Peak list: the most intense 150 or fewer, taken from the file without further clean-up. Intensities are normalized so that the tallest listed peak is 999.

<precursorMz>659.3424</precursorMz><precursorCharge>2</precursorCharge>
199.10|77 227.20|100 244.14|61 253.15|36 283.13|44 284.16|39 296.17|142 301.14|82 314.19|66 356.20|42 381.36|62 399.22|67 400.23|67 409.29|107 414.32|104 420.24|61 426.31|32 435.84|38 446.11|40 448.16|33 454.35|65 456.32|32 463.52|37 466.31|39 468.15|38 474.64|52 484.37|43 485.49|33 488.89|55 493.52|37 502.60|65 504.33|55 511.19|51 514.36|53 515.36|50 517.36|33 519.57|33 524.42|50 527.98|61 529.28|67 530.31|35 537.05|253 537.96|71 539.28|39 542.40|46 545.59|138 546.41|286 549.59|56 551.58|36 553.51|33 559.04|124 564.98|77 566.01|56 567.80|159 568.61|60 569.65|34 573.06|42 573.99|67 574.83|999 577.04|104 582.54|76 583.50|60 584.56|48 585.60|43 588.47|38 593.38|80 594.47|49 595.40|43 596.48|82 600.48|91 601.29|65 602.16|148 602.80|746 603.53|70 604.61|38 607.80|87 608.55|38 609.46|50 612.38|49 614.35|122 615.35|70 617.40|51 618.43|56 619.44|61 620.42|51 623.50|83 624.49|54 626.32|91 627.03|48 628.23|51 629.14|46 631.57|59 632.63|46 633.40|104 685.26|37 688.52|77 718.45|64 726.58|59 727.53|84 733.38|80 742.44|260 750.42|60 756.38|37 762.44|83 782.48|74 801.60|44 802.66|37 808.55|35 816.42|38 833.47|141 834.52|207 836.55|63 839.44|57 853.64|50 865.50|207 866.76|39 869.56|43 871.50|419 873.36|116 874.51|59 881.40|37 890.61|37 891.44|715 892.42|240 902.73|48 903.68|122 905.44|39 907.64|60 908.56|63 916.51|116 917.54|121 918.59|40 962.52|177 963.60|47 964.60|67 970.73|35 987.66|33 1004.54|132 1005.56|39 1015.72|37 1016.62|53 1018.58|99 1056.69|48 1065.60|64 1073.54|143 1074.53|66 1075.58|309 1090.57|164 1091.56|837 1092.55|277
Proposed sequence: IISIGTNHAGTSF (confidence 99%)
Modifications: none | Precursor mass error: -1.7 ppm | Cleavages seen: 11 of 12 | Species: Mesomycoplasma hyopneumoniae | Observed mass: 1316.670 Da | Order not shown by the fragments: N7-H8
Fragment assignments: 227.20 -> b(2), 253.15 -> y(2), 296.17 -> b(3)-18, 314.19 -> b(3), 409.29 -> b(4)-18, 456.32 -> a(5), 466.31 -> b(5)-18, 484.37 -> b(5), 546.41 -> y(11)^2, 577.04 -> b(12)^2, 602.80 -> y(12)^2, 733.38 -> y(7), 816.42 -> y(8)-18, 834.52 -> y(8), 836.55 -> b(8), 873.36 -> y(9)-18, 891.44 -> y(9), 892.42 -> y(9) isotope, 907.64 -> b(9), 964.60 -> b(10), 1004.54 -> y(10), 1005.56 -> y(10) isotope, 1065.60 -> b(11), 1073.54 -> y(11)-18, 1091.56 -> y(11), 1092.55 -> y(11) isotope

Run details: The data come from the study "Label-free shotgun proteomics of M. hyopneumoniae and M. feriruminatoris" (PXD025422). Organisms in this study: Mesomycoplasma hyopneumoniae 232 and Mycoplasma feriruminatoris. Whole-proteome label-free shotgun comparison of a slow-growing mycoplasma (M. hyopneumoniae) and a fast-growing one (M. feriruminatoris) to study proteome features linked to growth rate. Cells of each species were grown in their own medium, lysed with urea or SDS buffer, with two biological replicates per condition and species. Conditions of this sample: strain: 232; material: cells; medium: Hayflick medium without glucose with 0.5% sodium pyruvate; time: 48 h growth. Peptides were produced with trypsin as the protease. Run on LTQ Orbitrap Velos, fragmented with CID. Low-resolution MS/MS; allow 0.5 m/z on fragment masses.